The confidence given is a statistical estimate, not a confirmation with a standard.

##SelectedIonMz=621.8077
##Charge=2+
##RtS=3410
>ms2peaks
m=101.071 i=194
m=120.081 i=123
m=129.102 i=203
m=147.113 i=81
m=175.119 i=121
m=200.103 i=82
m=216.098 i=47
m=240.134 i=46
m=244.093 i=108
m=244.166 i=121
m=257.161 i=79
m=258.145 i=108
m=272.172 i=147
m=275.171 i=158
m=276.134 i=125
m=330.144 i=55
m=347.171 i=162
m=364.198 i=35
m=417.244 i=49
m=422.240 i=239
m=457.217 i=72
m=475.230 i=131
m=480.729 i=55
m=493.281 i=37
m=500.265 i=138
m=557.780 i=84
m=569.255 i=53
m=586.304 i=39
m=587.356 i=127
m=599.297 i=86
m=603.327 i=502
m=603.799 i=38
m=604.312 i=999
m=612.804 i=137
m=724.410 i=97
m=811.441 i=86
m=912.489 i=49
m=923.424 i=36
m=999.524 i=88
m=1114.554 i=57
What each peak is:
* 101.071 = a1
* 175.119 = y1
* 216.098 = a2
* 244.093 = b2
* 417.244 = y3
* 500.265 = y9^2
* 557.780 = y10^2
* 587.356 = y5
* 612.804 = p-H2O^2
* 724.410 = y6
* 811.441 = y7
* 912.489 = y8
* 999.524 = y9
* 1114.554 = y10
Sequence: (cam)-ADSTSHGIIER
Confidence in the match: 0.85
PTMs: carbamidomethylation on the N-terminus; Elemental formula: C50H83N17O20; Monoisotopic mass: 1241.6000 Da; Explained intensity: 27%; Bond coverage: 8 of 10; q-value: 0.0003; Observed mass: 1241.601 Da; Order not shown by the fragments: G7-I8, I9-E10

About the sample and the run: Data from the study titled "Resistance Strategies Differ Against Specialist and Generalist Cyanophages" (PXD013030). Conditions of this sample: organism: Synechococcus; treatment: cyanophage infection. Protease: trypsin. The peptide ions were fragmented by HCD; the mass spectrometer was Q Exactive.